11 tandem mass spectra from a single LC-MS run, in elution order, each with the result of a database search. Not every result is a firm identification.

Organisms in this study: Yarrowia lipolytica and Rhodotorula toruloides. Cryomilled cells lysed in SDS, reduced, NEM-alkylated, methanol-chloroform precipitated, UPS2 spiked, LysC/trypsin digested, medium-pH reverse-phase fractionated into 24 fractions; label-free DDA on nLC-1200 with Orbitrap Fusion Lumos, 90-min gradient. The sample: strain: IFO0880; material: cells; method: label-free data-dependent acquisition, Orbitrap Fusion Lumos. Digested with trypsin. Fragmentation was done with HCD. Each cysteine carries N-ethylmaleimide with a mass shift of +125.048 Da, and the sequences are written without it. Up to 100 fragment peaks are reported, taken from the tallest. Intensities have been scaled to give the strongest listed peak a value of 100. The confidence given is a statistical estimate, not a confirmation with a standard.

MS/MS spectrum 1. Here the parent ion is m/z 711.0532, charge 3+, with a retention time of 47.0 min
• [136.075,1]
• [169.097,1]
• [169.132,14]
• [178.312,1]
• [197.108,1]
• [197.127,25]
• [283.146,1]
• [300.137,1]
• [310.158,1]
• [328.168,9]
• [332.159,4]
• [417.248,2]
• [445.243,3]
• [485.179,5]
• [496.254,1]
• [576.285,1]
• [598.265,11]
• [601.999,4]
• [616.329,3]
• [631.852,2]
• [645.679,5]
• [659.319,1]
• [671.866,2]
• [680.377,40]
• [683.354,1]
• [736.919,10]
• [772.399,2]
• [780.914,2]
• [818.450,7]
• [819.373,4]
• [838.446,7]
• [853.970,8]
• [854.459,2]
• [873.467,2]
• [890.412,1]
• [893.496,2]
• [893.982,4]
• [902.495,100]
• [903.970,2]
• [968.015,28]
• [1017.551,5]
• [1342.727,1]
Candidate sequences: {"PVMPAYLPPPRPAENTRPK": "highly likely, 90%"}
Molecular formula: C97H155N27O25S
Precursor mass error: -1.4 ppm
Intensity explained: 86%
Peak identities: 136.075 immonium Y; 169.097 internal PA; 169.132 a2+; 197.127 b2+; 300.137 internal MPA; 310.158 b3-H2O+; 328.168 b3+; 332.159 internal PAY; 445.243 internal PAYL; 496.254 b5+; 601.999 y16+++; 631.852 y11++; 645.679 y17+++; 659.319 b6+; 671.866 y12-NH3++; 680.377 y12++; 736.919 y13++; 772.399 b7+; 818.450 y14++; 853.970 y15++; 893.496 y16-H2O++; 893.982 y16-NH3++; 902.495 y16++; 968.015 y17++; 1017.551 y18++; 1342.727 y12-NH3+

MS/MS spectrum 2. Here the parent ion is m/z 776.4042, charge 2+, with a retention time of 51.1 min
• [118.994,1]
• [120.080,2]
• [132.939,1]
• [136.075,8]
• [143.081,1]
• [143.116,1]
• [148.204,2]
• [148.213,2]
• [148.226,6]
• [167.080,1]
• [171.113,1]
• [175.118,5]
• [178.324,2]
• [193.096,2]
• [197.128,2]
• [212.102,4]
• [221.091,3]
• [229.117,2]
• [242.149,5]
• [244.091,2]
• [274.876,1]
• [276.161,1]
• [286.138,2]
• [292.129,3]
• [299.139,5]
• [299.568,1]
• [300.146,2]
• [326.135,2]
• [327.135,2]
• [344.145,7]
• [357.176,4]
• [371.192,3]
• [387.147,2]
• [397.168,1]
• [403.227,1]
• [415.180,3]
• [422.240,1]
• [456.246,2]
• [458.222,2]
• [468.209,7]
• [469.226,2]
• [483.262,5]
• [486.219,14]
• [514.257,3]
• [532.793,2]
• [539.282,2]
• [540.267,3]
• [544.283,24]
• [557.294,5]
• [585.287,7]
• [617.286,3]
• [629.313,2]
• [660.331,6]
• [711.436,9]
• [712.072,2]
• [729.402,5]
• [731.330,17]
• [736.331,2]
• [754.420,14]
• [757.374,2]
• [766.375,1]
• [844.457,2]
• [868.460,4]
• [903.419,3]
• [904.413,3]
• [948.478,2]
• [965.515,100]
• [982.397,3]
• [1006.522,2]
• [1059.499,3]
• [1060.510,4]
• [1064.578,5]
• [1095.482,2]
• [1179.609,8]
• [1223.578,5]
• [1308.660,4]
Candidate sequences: {"AAVEDVPNPLPGQSR at M+2": "almost certain, 99%"}
Molecular formula: C66H108N20O23
Intensity explained: 63%
Protein's organism: Rhodotorula toruloides
Peak identities: 143.081 b2+; 143.116 internal AV-CO; 171.113 internal AV; 175.118 y1+; 197.128 internal VP; 212.102 internal PN; 229.117 internal VE; 242.149 b3+; 326.135 internal VED-H2O; 344.145 internal VED; 371.192 b4+; 415.180 internal AVED; 422.240 internal PNPL; 458.222 a5+; 468.209 b5-H2O+; 483.262 y9++; 486.219 b5+; 532.793 y10++; 544.283 y5+; 557.294 a6+; 585.287 b6+; 754.420 y7+; 868.460 y8+; 965.515 y9+; 1006.522 b10+; 1064.578 y10+; 1179.609 y11+; 1308.660 y12+

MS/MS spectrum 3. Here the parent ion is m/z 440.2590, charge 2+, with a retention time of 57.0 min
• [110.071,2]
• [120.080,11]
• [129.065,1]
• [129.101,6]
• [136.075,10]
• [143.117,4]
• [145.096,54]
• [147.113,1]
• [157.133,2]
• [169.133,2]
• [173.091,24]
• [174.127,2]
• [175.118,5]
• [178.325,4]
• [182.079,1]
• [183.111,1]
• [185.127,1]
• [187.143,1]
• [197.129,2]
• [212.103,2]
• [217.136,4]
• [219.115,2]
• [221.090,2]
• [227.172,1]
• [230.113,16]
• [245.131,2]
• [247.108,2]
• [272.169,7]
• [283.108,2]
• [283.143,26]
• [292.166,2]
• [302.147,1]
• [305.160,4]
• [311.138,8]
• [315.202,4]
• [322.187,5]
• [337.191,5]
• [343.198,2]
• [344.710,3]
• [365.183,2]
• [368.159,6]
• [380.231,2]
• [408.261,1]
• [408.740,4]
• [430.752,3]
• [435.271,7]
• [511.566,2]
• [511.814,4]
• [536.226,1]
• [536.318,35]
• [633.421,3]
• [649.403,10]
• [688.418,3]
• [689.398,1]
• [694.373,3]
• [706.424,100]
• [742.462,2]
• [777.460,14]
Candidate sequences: {"TAGLTIFR at M+1": "almost certain, 99%"}
Molecular formula: C40H67N11O11
Intensity explained: 70%
Peak identities: 120.080 immonium F; 129.065 internal AG; 145.096 a2+; 173.091 b2+; 175.118 y1+; 212.103 b3-H2O+; 230.113 b3+; 305.160 y2-NH3+; 315.202 a4+; 322.187 y2+; 343.198 b4+; 344.710 y6-H2O++; 380.231 y7-H2O++; 430.752 prec-H2O++; 435.271 y3+; 536.318 y4+; 649.403 y5+; 688.418 y6-H2O+; 689.398 y6-NH3+; 706.424 y6+; 777.460 y7+

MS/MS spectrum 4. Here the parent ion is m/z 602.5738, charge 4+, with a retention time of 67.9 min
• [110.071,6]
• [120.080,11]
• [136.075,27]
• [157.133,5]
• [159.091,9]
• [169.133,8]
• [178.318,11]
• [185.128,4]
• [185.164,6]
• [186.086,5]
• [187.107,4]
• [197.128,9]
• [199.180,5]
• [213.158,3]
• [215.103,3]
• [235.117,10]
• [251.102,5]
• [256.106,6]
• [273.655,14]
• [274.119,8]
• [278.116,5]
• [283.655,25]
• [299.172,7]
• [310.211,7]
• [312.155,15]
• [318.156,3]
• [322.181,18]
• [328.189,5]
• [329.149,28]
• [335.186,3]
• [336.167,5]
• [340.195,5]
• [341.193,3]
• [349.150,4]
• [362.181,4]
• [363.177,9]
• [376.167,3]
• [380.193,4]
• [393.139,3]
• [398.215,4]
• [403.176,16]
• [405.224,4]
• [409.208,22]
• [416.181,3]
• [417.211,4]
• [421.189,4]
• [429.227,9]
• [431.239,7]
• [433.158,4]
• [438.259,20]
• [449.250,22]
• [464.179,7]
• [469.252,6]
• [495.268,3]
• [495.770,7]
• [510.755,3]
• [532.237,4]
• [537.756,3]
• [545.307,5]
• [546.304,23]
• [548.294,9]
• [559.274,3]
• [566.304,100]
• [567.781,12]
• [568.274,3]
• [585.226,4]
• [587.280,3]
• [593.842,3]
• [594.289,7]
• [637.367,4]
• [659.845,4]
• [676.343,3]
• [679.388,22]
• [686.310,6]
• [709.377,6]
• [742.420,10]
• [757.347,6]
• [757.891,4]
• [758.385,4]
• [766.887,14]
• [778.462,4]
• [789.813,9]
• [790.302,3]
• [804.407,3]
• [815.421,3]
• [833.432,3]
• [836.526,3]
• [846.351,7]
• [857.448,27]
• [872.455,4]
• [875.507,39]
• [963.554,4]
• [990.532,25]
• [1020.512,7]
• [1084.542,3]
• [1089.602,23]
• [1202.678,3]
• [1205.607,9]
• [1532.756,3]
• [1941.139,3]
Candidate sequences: {"PHTLPPVDYNAIVDPVIPAGHGK": "almost certain, 99%"}
Molecular formula: C111H171N29O31
Precursor mass error: -1.4 ppm
Intensity explained: 76%
Peak identities: 110.071 immonium H; 136.075 immonium Y; 157.133 internal AI-CO; 169.133 internal PV-CO; 185.128 internal AI; 185.164 internal IV-CO; 186.086 internal NA; 187.107 y2-NH3+; 197.128 internal PV; 213.158 internal IV; 215.103 internal VD; 235.117 b2+; 273.655 b5++; 283.655 y6++; 299.172 internal NAI; 310.211 internal PVI; 312.155 internal PVD; 318.156 b3-H2O+; 322.181 b6++; 328.189 internal IVD; 336.167 b3+; 340.195 y7++; 341.193 y3+; 349.150 internal YNA; 363.177 internal PAGH; 393.139 internal DYN; 398.215 y4+; 409.208 internal PPVD; 429.227 b8++; 431.239 b4-H2O+; 438.259 y9++; 449.250 b4+; 464.179 internal DYNA; 469.252 y5+; 495.770 y10++; 510.755 b9++; 545.307 y11++; 546.304 b5+; 559.274 b10-NH3++; 566.304 y6+; 567.781 b10++; 594.289 b11-H2O++; 637.367 y13++; 659.845 b12++; 679.388 y7+; 686.310 internal PPVDYN; 709.377 b13++; 742.420 b7+; 757.891 b14-H2O++; 758.385 b14-NH3++; 766.887 b14++; 778.462 y8+; 815.421 b15++; 833.432 y16++; 857.448 b8+; 875.507 y9+; 990.532 y10+; 1020.512 b9+; 1089.602 y11+; 1202.678 y12+; 1205.607 b11+; 1532.756 b14+

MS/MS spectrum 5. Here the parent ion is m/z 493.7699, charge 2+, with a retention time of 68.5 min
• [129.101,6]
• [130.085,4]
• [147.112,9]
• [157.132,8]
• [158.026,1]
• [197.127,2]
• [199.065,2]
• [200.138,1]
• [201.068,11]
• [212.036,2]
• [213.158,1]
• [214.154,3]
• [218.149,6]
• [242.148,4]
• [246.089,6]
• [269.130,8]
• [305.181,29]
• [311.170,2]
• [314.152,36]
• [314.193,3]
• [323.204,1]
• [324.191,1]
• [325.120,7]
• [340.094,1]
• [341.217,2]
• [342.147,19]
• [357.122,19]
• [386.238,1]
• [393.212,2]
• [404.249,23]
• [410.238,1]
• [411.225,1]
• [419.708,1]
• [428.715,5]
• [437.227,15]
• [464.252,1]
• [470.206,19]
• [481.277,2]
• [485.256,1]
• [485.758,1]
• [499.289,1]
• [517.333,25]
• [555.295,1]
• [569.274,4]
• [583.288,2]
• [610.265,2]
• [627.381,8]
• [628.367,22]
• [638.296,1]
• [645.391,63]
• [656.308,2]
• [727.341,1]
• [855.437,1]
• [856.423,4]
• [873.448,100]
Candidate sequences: {"ICQIVSAK": "almost certain, 99%"}
Molecular formula: C43H75N11O13S
Precursor mass error: -1.4 ppm
Intensity explained: 87%
Peak identities: 129.101 y1-H2O+; 130.085 y1-NH3+; 147.112 y1+; 200.138 y2-H2O+; 213.158 internal IV; 214.154 internal QI-CO; 218.149 y2+; 242.148 internal QI; 305.181 y3+; 314.152 a2+; 314.193 y6-H2O++; 341.217 internal QIV; 342.147 b2+; 357.122 internal CQ; 386.238 y4-H2O+; 404.249 y4+; 428.715 y7-NH3++; 437.227 y7++; 470.206 b3+; 485.256 prec-NH3++; 485.758 prec-NH3++ isotope; 517.333 y5+; 555.295 a4+; 569.274 internal CQIV; 583.288 b4+; 627.381 y6-H2O+; 628.367 y6-NH3+; 645.391 y6+; 855.437 y7-H2O+; 856.423 y7-NH3+; 873.448 y7+

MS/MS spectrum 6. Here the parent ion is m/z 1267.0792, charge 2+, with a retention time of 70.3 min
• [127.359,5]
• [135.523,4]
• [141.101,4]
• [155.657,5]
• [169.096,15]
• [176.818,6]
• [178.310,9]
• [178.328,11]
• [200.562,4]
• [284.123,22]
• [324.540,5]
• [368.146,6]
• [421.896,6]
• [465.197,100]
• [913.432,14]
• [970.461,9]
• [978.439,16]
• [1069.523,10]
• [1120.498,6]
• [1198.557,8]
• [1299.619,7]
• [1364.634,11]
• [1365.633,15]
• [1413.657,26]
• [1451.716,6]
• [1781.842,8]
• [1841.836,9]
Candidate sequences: {"YEGIQLEHVETNPMAEGGLPADY": "highly likely, 90%"}
Molecular formula: C111H165N27O39S
Precursor mass error: -1.6 ppm
Intensity explained: 69%
Peak identities: 141.101 internal PA-CO; 169.096 internal PA; 284.123 internal PAD; 368.146 y3+; 465.197 y4+; 970.461 b8+; 978.439 b18++; 1069.523 b9+; 1120.498 y11+; 1198.557 b10+; 1299.619 b11+; 1413.657 b12+; 1841.836 b16+

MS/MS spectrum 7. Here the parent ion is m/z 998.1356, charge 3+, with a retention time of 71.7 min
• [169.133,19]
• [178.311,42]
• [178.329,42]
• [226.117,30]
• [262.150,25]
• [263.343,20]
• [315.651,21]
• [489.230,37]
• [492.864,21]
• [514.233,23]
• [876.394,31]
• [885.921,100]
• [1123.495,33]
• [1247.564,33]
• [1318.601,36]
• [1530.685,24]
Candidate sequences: {"PVYEYNEEVVPQVQAEYEQAIHDSR": "highly likely, 90%"}
Molecular formula: C132H194N34O46
Precursor mass error: -1.2 ppm
Intensity explained: 63%
Peak identities: 169.133 a2+; 226.117 internal PQ; 262.150 y2+; 489.230 b4+; 514.233 y4+; 885.921 y15++; 1123.495 b9+; 1247.564 y10+; 1318.601 y11+

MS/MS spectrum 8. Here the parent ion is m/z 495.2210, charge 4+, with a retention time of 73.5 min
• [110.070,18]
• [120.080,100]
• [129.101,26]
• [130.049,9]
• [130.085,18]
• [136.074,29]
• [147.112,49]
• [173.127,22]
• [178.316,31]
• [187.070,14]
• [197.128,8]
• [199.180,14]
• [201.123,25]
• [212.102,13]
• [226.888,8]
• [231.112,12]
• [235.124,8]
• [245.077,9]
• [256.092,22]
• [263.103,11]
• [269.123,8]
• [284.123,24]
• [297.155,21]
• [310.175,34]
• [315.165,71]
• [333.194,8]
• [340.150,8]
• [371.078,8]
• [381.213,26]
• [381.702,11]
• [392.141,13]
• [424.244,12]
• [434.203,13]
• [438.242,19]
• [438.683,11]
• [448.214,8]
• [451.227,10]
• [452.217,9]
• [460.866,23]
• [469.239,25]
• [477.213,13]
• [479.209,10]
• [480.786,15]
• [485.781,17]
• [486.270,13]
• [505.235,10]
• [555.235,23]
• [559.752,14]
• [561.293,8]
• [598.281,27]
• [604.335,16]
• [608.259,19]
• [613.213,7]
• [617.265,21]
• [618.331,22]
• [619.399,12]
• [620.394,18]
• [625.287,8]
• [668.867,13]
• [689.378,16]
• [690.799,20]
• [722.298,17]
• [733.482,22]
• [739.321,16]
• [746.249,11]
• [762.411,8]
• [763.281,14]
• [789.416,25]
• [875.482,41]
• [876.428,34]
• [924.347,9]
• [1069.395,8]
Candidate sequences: {"LSNPGEFDELLNEDAYK + an aluminium ion in place of three protons (+23.958 Da) (site open)": "highly likely, 90%"}
Peak identities: 120.080 immonium F; 129.101 y1-H2O+; 130.085 y1-NH3+; 136.074 immonium Y; 147.112 y1+; 173.127 a2+; 187.070 internal GE; 201.123 b2+; 212.102 internal NP; 245.077 internal ED; 263.103 internal FD; 269.123 internal NPG; 284.123 internal PGE; 297.155 b3-H2O+; 310.175 y2+; 315.165 b3+; 381.213 y3+; 392.141 internal EFD; 451.227 b5-H2O+; 452.217 b5-NH3+; 469.239 b5+; 479.209 y4-NH3+; 559.752 y9++; 598.281 b6+; 608.259 y5-NH3+; 617.265 y10++; 625.287 y5+; 690.799 y11++; 722.298 y6-NH3+; 739.321 y6+

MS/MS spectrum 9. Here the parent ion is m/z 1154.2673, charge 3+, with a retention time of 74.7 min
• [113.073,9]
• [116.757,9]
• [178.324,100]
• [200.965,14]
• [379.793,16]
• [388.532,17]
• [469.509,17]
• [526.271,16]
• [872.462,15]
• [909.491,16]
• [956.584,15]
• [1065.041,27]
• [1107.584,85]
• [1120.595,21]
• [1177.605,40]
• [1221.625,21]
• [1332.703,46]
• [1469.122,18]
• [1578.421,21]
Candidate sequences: {"AQQRPPQSLTPQPGSGSPIAQLNPTQLAALQEH": "about even, 60%"}
Peak identities: 526.271 y4+; 872.462 y16++; 909.491 y8+; 1065.041 y21++; 1107.584 b10+; 1120.595 b22++; 1177.605 b23++; 1221.625 y11+; 1332.703 b12+

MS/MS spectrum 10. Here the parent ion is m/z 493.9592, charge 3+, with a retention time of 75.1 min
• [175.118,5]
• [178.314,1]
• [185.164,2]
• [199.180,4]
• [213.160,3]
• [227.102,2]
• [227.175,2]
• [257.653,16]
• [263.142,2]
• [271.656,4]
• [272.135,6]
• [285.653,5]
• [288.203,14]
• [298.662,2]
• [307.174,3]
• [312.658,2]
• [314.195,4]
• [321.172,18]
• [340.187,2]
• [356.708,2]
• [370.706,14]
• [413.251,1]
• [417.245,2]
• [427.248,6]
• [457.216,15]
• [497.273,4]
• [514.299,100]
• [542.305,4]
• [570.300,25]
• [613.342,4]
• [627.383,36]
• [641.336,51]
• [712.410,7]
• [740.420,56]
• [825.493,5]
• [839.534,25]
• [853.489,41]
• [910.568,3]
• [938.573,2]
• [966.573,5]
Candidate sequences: {"RN[+0.9840]GQLAVLLPELR": "highly likely, 90%"}
Molecular formula: C65H114N20O19
Precursor mass error: -0.8 ppm
Intensity explained: 84%
Peak identities: 175.118 y1+; 185.164 internal VL-CO; 199.180 internal LL-CO; 213.160 internal VL; 227.102 internal PE; 227.175 internal LL; 257.653 y4++; 272.135 b2+; 285.653 b5++; 288.203 y2+; 312.658 b6-NH3++; 314.195 y5++; 321.172 b6++; 340.187 internal LPE; 370.706 b7++; 417.245 y3+; 427.248 b8++; 457.216 b4+; 497.273 y4-NH3+; 514.299 y4+; 542.305 a5+; 570.300 b5+; 613.342 a6+; 627.383 y5+; 641.336 b6+; 825.493 a8+; 839.534 y7+; 853.489 b8+; 910.568 y8+; 938.573 a9+; 966.573 b9+

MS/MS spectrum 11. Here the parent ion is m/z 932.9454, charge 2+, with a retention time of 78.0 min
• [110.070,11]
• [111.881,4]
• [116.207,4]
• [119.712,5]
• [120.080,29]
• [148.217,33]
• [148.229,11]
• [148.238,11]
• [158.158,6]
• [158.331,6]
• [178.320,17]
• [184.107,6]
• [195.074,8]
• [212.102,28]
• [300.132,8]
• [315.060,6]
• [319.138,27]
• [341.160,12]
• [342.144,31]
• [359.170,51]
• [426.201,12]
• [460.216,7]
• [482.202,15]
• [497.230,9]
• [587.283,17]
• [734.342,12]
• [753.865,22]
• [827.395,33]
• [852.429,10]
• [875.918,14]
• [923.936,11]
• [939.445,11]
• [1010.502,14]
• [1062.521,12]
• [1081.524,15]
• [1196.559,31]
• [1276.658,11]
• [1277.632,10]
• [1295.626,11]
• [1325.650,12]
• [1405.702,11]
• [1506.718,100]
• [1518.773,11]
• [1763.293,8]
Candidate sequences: {"NPFPNVDAASGSLLYHY": "almost certain, 99%"}
Molecular formula: C86H121N21O26
Precursor mass error: -1.6 ppm
Intensity explained: 70%
Peak identities: 110.070 immonium H; 120.080 immonium F; 184.107 a2+; 195.074 b2-NH3+; 212.102 b2+; 319.138 y2+; 341.160 b3-H2O+; 342.144 b3-NH3+; 359.170 b3+; 482.202 y3+; 497.230 internal PNVDA; 753.865 y14++; 827.395 y15++; 852.429 y7+; 875.918 y16++; 923.936 prec-H2O++; 939.445 y8+; 1010.502 y9+; 1081.524 y10+; 1196.559 y11+; 1277.632 y12-H2O+; 1295.626 y12+; 1506.718 y14+